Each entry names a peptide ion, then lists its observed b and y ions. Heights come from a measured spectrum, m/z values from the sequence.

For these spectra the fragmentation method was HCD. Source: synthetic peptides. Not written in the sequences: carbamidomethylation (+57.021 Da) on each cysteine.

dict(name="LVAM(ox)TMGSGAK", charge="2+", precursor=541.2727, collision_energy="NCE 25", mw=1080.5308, msms={147.113: (13, "y1"), 213.160: (100, "b2"), 218.150: (1, "y2"), 275.171: (4, "y3"), 284.197: (18, "b3"), 362.203: (3, "y4"), 399.678: (3, "y8++"), 419.225: (13, "y5"), 431.232: (6, "b4"), 435.196: (21, "y9++"), 484.731: (3, "y10++"), 532.280: (1, "b5"), 550.265: (10, "y6"), 651.313: (29, "y7"), 720.342: (2, "b7"), 798.348: (11, "y8"), 807.374: (12, "b8"), 869.386: (54, "y9"), 968.454: (7, "y10")})

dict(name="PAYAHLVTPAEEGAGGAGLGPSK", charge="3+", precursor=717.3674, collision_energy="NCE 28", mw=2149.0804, msms={147.113: (4, "y1"), 169.097: (18, "b2"), 234.145: (3, "y2"), 270.632: (3, "b5++"), 327.174: (9, "b6++"), 331.198: (16, "y3"), 332.160: (3, "b3"), 343.695: (1, "y8++"), 372.206: (2, "y9++"), 376.708: (5, "b7++"), 388.219: (39, "y4"), 403.198: (3, "b4"), 407.725: (3, "y10++"), 427.232: (14, "b8++"), 436.235: (4, "y11++"), 475.758: (9, "b9++"), 500.757: (2, "y12++"), 501.303: (6, "y5"), 511.277: (23, "b10++"), 540.257: (14, "b5"), 558.325: (27, "y6"), 565.278: (1, "y13++"), 575.798: (38, "b11++"), 629.362: (12, "y7"), 640.320: (35, "b12++"), 649.323: (33, "y15++"), 653.341: (21, "b6"), 668.830: (43, "b13++"), 686.383: (31, "y8"), 699.847: (13, "y16++"), 704.349: (10, "b14++"), 732.859: (5, "b15++"), 743.405: (100, "y9"), 752.409: (37, "b7"), 761.370: (4, "b16++"), 796.889: (2, "b17++"), 814.442: (26, "y10"), 825.400: (3, "b18++"), 853.457: (45, "b8"), 871.463: (62, "y11"), 874.452: (1, "y19++"), 910.452: (2, "b20++"), 950.509: (1, "b9"), 991.503: (1, "y21++"), 1000.506: (20, "y12"), 1002.495: (2, "b22++"), 1021.547: (14, "b10"), 1027.021: (1, "y22++"), 1129.548: (8, "y13"), 1200.585: (3, "y14"), 1279.632: (4, "b12"), 1297.638: (5, "y15"), 1336.653: (2, "b13"), 1398.686: (2, "y16"), 1407.690: (1, "b14")})

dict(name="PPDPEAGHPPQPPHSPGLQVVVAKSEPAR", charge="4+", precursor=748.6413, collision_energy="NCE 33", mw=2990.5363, msms={175.119: (34, "y1"), 195.113: (18, "b2"), 310.140: (46, "b3"), 343.209: (46, "y3"), 379.711: (8, "y7++"), 429.246: (15, "y8++"), 472.251: (15, "y4"), 478.780: (23, "y9++"), 536.235: (9, "b5"), 559.283: (94, "y5"), 623.683: (31, "y18+++"), 687.378: (53, "y6"), 725.922: (45, "y14++"), 731.071: (50, "y21+++"), 758.416: (100, "y7"), 769.438: (21, "y15++"), 819.443: (12, "y24+++"), 857.484: (93, "y8"), 886.494: (15, "y17++"), 894.809: (42, "y26+++"), 935.021: (66, "y18++"), 956.552: (47, "y9"), 1047.576: (13, "y20++"), 1055.621: (24, "y10"), 1096.103: (40, "y21++"), 1450.838: (19, "y14")})

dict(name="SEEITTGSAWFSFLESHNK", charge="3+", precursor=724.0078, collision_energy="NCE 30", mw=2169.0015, msms={147.113: (8, "y1"), 217.082: (100, "b2"), 261.156: (12, "y2"), 346.124: (86, "b3"), 398.215: (8, "y3"), 459.209: (8, "b4"), 481.241: (1, "y8++"), 485.247: (23, "y4"), 554.775: (6, "y9++"), 560.256: (4, "b5"), 614.289: (23, "y5"), 647.814: (10, "y10++"), 683.333: (10, "y11++"), 726.849: (9, "y12++"), 727.373: (23, "y6"), 755.360: (29, "y13++"), 805.884: (30, "y14++"), 856.407: (58, "y15++"), 874.442: (21, "y7"), 912.949: (15, "y16++"), 961.474: (53, "y8"), 977.471: (10, "y17++"), 1108.542: (57, "y9"), 1294.621: (28, "y10"), 1365.659: (8, "y11"), 1452.691: (2, "y12"), 1509.712: (7, "y13")})

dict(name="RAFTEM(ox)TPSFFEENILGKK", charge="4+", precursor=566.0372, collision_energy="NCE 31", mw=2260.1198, msms={147.113: (20, "y1"), 223.160: (2, "y4++"), 228.146: (7, "b2"), 275.208: (7, "y2"), 279.702: (3, "y5++"), 303.156: (2, "b5++"), 332.229: (41, "y3"), 336.724: (5, "y6++"), 375.214: (28, "b3"), 376.673: (6, "b6++"), 401.245: (5, "y7++"), 427.197: (5, "b7++"), 445.313: (70, "y4"), 465.766: (2, "y8++"), 470.254: (17, "y12+++"), 476.262: (39, "b4"), 539.301: (9, "y9++"), 558.397: (16, "y5"), 605.304: (90, "b5"), 612.835: (16, "y10++"), 656.351: (25, "y11++"), 672.440: (23, "y6"), 704.877: (100, "y12++"), 752.340: (28, "b6"), 755.401: (22, "y13++"), 801.483: (20, "y7"), 828.919: (4, "y14++"), 852.372: (2, "b14++"), 853.387: (12, "b7"), 930.525: (24, "y8"), 965.456: (2, "b16++"), 1037.472: (1, "b9"), 1077.594: (22, "y9"), 1224.662: (10, "y10"), 1311.694: (10, "y11"), 1408.747: (3, "y12")})

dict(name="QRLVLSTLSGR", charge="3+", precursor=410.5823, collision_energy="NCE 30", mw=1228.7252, msms={175.119: (37, "y1"), 199.629: (3, "b3++"), 216.632: (3, "y4++"), 232.140: (12, "y2"), 249.163: (11, "b4++"), 267.156: (2, "y5++"), 285.167: (10, "b2"), 319.172: (89, "y3"), 398.251: (30, "b3"), 432.257: (69, "y4"), 497.319: (100, "b4"), 533.304: (43, "y5"), 610.404: (36, "b5"), 620.336: (54, "y6"), 697.436: (14, "b6"), 733.420: (9, "y7"), 798.483: (11, "b7")})

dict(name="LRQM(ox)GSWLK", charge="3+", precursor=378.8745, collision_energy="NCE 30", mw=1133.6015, msms={147.113: (100, "y1"), 199.629: (4, "b3++"), 260.197: (48, "y2"), 270.192: (30, "b2"), 273.147: (3, "b4++"), 369.186: (2, "y6++"), 398.251: (48, "b3"), 446.276: (25, "y3"), 511.266: (23, "y8++"), 533.308: (14, "y4"), 590.330: (24, "y5"), 602.308: (4, "b5"), 689.340: (4, "b6"), 875.419: (5, "b7")})

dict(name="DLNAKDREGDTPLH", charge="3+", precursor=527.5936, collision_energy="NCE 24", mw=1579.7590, msms={156.077: (100, "y1"), 229.118: (21, "b2"), 269.161: (3, "y2"), 343.161: (14, "b3"), 366.214: (5, "y3"), 407.214: (2, "b7++"), 414.198: (8, "b4"), 462.730: (7, "y8++"), 467.261: (13, "y4"), 471.736: (2, "b8++"), 500.246: (5, "b9++"), 520.244: (16, "y9++"), 542.293: (2, "b5"), 557.760: (19, "b10++"), 584.291: (23, "y10++"), 608.284: (9, "b11++"), 619.810: (31, "y11++"), 639.310: (2, "y6"), 656.810: (8, "b12++"), 657.320: (7, "b6"), 676.831: (66, "y12++"), 713.352: (63, "b13++"), 768.352: (2, "y7")})

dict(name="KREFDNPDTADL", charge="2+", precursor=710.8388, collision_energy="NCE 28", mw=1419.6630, msms={132.102: (5, "y1"), 247.129: (21, "y2"), 285.203: (2, "b2"), 318.166: (3, "y3"), 395.696: (2, "b6++"), 414.246: (2, "b3"), 419.214: (5, "y4"), 444.222: (3, "b7++"), 501.736: (26, "b8++"), 534.241: (2, "y5"), 552.259: (25, "b9++"), 587.778: (34, "b10++"), 631.293: (16, "y6"), 645.291: (100, "b11++"), 676.341: (24, "b5"), 745.336: (6, "y7"), 790.384: (32, "b6"), 887.437: (2, "b7"), 1002.464: (18, "b8"), 1007.432: (1, "y9"), 1103.512: (4, "b9"), 1174.549: (5, "b10"), 1289.576: (3, "b11"), 1292.575: (1, "y11")})